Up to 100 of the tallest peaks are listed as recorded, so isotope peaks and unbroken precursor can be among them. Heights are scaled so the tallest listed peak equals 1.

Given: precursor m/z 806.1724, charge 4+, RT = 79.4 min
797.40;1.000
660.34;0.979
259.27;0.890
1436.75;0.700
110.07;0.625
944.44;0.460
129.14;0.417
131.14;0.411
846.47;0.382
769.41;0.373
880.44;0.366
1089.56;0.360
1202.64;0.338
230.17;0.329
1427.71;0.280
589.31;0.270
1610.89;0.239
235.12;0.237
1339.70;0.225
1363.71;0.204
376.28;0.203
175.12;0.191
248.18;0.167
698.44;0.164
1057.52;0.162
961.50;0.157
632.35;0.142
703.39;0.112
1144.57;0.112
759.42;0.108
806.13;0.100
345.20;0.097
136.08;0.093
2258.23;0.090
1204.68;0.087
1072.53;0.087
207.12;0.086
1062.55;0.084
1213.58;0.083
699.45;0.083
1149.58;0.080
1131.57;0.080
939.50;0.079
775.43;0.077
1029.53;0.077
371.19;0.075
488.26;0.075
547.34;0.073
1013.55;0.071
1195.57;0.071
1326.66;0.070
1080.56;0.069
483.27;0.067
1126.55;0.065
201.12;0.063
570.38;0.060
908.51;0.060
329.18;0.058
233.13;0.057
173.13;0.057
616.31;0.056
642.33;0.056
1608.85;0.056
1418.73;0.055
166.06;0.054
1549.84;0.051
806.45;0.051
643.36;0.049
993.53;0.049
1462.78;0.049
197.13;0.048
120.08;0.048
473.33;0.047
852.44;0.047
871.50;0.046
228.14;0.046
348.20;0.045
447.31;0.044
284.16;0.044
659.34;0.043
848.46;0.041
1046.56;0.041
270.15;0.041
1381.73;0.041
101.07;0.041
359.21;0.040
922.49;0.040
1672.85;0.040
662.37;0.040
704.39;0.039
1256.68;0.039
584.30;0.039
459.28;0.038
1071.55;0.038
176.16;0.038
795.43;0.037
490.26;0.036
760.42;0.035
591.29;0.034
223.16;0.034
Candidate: [TMT6plex]-EETAHM[Oxidation]ISSLTVQLPHIQDAATLVTDR, 99%
Modified residues: a TMT 6/10/11-plex tag on the N-terminus and oxidation on M6
Molecular formula: C135[13C]4H230N37[15N]O47S
Calculated monoisotopic mass: 3220.6601 Da
Intensity explained: 67%
Cleavages seen: 17 of 26
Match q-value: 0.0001
Protein's organism: Bacillus subtilis
Measured neutral mass: 3220.660 Da
Residues the ladder does not order: S8-Q13, A21-L23, V24-D26
Fragment annotation: 797.40 [b5], 660.34 [b4], 1436.75 [y13], 110.07 [Imm-H], 944.44 [b6], 129.14 [reporter], 131.14 [reporter], 846.47 [y8], 769.41 [a5], 880.44 [b6-CH4SO], 1089.56 [y10], 1202.64 [y11], 230.17 [tag ion], 1427.71 [b11-H2O], 589.31 [b3], 235.12 [int(PH)], 1339.70 [y12], 175.12 [y1], 1057.52 [b7], 961.50 [y9], 632.35 [a4], 1072.53 [y10-NH3], 207.12 [int(PH-CO)], 1213.58 [b9-H2O], 775.43 [y7], 1029.53 [a7], 488.26 [b2], 1326.66 [b10-H2O], 1080.56 [b8-CH4SO], 1126.55 [b8-H2O], 201.12 [int(IS)], 329.18 [int(TVQ)], 173.13 [int(IS-CO)], 642.33 [b4-H2O], 1608.85 [b13-CH4SO], 1549.84 [y14], 993.53 [b7-CH4SO], 228.14 [int(VQ)], 348.20 [int(LPH)], 1381.73 [b11-CH4SO], 101.07 [Imm-Q], 359.21 [b1], 1672.85 [b13], 1071.55 [y10-H2O], 490.26 [y4], 591.29 [int(PHIQD)]

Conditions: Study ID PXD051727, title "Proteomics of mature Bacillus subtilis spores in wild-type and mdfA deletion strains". Derived from Bacillus subtilis PY79. Sample details: strain: PY79; material: mature spores; extract: high pH reversed-phase peptide fraction; fraction: 4. Protease for the digest: trypsin. The experiment used Orbitrap Fusion as its mass spectrometer.